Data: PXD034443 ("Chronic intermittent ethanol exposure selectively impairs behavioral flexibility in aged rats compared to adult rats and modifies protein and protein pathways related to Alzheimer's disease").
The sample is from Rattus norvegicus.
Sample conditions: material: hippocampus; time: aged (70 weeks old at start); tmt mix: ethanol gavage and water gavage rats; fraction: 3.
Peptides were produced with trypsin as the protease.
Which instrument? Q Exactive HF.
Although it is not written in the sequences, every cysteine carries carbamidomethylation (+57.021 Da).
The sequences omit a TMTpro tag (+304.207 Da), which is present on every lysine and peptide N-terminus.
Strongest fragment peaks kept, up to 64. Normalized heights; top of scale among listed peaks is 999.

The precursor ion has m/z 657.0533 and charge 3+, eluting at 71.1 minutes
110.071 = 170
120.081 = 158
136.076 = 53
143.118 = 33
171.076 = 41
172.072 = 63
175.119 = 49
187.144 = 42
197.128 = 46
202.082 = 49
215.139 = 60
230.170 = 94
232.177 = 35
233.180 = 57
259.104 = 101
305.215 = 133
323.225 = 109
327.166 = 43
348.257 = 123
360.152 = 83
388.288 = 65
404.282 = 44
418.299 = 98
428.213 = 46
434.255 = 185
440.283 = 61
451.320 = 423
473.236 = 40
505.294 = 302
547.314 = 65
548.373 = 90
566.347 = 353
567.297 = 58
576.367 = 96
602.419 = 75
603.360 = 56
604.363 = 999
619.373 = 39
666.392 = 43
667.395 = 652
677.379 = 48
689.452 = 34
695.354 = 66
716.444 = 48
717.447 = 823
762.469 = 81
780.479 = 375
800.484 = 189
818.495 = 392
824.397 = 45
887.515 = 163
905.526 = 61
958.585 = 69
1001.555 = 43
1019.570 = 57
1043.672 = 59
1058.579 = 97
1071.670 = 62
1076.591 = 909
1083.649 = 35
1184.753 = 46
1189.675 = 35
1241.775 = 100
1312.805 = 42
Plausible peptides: {"EAVITSNGLLTDK": 0.99}
Mods: only the fixed ones; Chemical formula: C74[13C]14H151N17[15N]4O28; Precursor error: -0.4 ppm; Matched intensity: 74%; Cleavages seen: 12 of 12; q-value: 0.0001; Protein: Alpha-aminoadipic semialdehyde synthase, mitochondrial (Aass_predicted, A6IE72); Location: 101-113; Species: Rattus norvegicus; Order taken from the database: none
Labelled peaks:
NG internal	172.072
IT-CO internal	187.144
IT-H2O internal	197.128
SN internal	202.082
IT internal	215.139
SNG internal	259.104
whole tag	305.215
TSNG internal	360.152
b1	434.255
y1	451.320
b2	505.294
y2	566.347
a3	576.367
b3	604.363
y3	667.395
a4	689.452
b4	717.447
y4-H2O	762.469
y4	780.479
b5-H2O	800.484
b5	818.495
b6-H2O	887.515
b6	905.526
b7-H2O	1001.555
b7	1019.570
b8-H2O	1058.579
b8	1076.591
b9	1189.675